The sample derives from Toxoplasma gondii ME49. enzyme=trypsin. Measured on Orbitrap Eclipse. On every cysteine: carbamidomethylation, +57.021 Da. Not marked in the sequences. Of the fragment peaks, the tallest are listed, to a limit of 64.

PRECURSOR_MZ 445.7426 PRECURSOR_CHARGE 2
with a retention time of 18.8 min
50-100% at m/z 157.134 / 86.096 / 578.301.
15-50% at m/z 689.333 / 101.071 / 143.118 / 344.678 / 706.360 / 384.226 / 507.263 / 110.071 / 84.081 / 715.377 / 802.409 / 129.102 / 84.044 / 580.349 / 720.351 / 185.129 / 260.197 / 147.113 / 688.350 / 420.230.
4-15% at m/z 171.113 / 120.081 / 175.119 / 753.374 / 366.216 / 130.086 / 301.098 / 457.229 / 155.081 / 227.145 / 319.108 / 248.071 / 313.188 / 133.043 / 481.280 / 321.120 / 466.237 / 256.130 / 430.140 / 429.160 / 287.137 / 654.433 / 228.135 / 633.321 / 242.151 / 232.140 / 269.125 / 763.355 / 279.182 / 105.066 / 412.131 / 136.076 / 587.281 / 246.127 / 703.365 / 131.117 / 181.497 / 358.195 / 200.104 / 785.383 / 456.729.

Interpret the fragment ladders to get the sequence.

Precursor m/z 445.7426, charge 2+, neutral mass 889.471 Da.

Reading the y ions from the C-terminus, with water plus a proton (19.018) as the start:
y1 147.113: +128.095 = K
y2 260.197: +113.084 = L/I
y3 420.230: +160.033 = C(+57.02)
y4 507.263: +87.033 = S
y5 578.301: +71.038 = A
y6 706.360: +128.059 = Q
Remaining mass between the last y ion and MH+: 184.12 = a mass that would fit A + L/I

b ions read from the N-terminal end; the starting point is a proton (1.007):
b2 185.129: +184.122 = a mass that would fit A + L/I
b3 313.188: +128.059 = Q
b4 384.226: +71.038 = A

Together the steps give [184.122]QASCLK, with each open stretch written as its mass. Each L may be isoleucine.

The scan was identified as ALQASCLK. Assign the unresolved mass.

184.122 Da is AL, whose residues add up to 184.121.
Total: 889.469 Da calculated, 889.471 Da from the precursor.

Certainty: very high
Interpreted peaks: a(2) (157.134), imm L/I (86.096), y(5) (578.301), y(6)-NH3 (689.333), imm Q (101.071), y(6)-H2O++ (344.678), y(6) (706.360), b(4) (384.226), y(4) (507.263), imm K-NH3 (84.081), y(7)-NH3 (802.409), y(1)-H2O (129.102), imm Q-NH3 (84.044), b(2) (185.129), y(2) (260.197), y(1) (147.113), y(6)-H2O (688.350), y(3) (420.230), b(4)-H2O (366.216), y(1)-NH3 (130.086), internal ASC-H2O (301.098), internal ASC (319.108), internal SC (248.071), b(3) (313.188), imm C(cam) (133.043), internal QAS (287.137), internal LQ (242.151), internal QAS-H2O (269.125), internal QA (200.104)